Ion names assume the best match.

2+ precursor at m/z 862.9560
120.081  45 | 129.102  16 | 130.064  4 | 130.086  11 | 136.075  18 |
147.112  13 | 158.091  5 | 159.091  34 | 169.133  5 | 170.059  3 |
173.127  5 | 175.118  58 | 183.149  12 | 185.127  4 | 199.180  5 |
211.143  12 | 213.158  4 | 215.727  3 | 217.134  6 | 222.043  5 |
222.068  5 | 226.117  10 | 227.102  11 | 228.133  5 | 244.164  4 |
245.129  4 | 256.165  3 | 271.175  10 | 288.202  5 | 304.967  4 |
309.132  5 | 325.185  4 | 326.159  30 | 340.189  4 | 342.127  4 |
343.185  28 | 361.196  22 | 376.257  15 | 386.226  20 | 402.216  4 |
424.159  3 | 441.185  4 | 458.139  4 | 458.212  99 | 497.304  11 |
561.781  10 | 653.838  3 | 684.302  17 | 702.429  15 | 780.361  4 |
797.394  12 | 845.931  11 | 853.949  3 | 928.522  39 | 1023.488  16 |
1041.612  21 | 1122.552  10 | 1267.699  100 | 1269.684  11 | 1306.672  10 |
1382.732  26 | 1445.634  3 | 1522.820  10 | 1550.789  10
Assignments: y1 175.118 | y2 288.202 | y6 702.429 | y8 928.522 | y9 1041.612 | y11 1267.699 | y12 1382.732 | b2 343.185 | b3 458.212 | b5 684.302 | b6 797.394 | b8 1023.488 | b9 1122.552 | b9^2+ 561.781 | b11 1306.672 | b11^2+ 653.838 | b13 1550.789 | y1-NH3 158.091 | y2-NH3 271.175 | y3-NH3 402.216 | b2-NH3 326.159 | b3-NH3 441.185 | b6-NH3 780.361 | prec-H2O^2+ 853.949 | internal LP-CO 183.149 | internal LA 185.127 | internal LP 211.143 | internal VL 213.158 | internal ML-CO 217.134 | internal PE 227.102 | internal ML 245.129 | internal DPE 342.127 | immonium W 159.091
Possible identities:
- WRDPELPEVLAMLR: confident
Modified residues: none
Elemental formula: C78H125N21O21S
Cleavages seen: 9 of 13
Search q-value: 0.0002
Protein's organism: Mus musculus
Observed mass: 1723.897 Da
Order not shown by the fragments: W1-R2, P4-E5, P7-E8, L10-A11

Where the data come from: The analysed material came from Mus musculus. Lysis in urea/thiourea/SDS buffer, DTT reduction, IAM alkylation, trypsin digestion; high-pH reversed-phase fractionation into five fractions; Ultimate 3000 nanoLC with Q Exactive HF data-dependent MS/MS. Conditions of this sample: material: male germ cells; fraction: fraction 4. Proteolysis was carried out with trypsin. Spectra from Q Exactive HF, fragmentation method HCD.